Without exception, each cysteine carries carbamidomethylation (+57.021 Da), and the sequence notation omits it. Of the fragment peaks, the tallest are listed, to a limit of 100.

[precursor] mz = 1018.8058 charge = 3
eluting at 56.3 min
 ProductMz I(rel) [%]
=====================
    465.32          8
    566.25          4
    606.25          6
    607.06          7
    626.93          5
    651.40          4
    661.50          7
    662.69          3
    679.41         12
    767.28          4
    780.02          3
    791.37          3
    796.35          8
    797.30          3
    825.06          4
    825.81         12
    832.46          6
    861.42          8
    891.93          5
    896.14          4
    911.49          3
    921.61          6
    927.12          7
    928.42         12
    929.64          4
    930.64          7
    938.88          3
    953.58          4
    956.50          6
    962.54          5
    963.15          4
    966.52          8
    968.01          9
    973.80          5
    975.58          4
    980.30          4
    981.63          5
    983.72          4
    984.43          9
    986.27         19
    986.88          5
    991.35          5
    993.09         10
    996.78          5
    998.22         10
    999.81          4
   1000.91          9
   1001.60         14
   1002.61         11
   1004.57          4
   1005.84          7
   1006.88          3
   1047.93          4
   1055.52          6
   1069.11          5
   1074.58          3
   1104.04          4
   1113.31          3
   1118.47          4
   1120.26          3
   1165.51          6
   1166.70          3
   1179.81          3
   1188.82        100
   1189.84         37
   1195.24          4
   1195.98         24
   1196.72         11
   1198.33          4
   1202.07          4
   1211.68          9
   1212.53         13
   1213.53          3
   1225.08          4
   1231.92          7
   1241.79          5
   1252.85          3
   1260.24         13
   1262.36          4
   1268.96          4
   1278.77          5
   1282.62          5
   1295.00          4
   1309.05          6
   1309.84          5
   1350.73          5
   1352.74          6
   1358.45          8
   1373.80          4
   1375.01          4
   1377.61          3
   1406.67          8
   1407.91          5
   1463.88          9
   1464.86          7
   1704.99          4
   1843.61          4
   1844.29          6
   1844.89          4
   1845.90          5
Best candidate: GLP(ox)GPP(ox)GAP(ox)GPQGFQGPPGEPGEPGGSGP(ox)MGPR (prob. 0.40)
Precursor neutral mass: 3053.396 Da
Fragment ions: 928.42 is y10; 1211.68 is y13; 825.06 is y18^2; 1188.82 is y25^2; 1252.85 is y27^2; 679.41 is b8; 1074.58 is b12; 1278.77 is b14; 1406.67 is b15; 1463.88 is b16; 911.49 is y10-NH3; 1464.86 is b16 13C

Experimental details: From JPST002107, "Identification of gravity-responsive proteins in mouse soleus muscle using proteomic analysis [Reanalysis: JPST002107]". Taxon: Mus musculus. The sample: strain: C57BL/6J; material: soleus muscle; treatment: hypergravity. Cleaved with trypsin. Data were collected on LTQ Orbitrap Elite. Fragment tolerance: 0.5 m/z.